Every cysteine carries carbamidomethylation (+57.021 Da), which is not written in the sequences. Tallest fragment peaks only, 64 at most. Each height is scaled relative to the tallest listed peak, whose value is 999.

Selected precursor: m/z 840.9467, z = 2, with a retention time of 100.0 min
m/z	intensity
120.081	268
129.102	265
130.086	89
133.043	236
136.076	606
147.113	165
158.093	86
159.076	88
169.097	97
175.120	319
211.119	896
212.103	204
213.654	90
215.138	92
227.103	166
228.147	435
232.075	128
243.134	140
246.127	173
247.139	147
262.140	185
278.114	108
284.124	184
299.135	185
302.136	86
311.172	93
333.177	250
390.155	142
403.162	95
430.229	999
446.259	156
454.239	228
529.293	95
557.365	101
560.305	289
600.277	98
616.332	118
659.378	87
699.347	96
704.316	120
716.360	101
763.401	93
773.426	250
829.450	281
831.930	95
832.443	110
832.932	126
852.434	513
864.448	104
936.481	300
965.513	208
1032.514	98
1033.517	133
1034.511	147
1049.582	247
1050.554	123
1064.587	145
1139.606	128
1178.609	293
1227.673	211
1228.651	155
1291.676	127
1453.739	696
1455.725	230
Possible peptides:
1. ARPEYVLP(ox)VNFFGR	0.30
2. other	0.70
Ion assignments: immonium F 120.081; immonium Y 136.076; y1-NH3 158.093; y1 175.120; b2-NH3 211.119; internal PE 227.103; b2 228.147; b4 454.239; b5-NH3 600.277; b6-NH3 699.347; b6 716.360; b7 829.450; precursor-H2O^2 831.930; precursor-NH3^2 832.443; y7 852.434; y8 965.513; y9 1064.587; y10 1227.673; y12 1453.739

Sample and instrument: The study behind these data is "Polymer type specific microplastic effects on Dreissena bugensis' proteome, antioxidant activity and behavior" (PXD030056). Sample species: Dreissena rostriformis bugensis. Sample conditions: material: digestive gland. enzyme=trypsin. Tandem mass spectra were obtained on Q Exactive HF-X.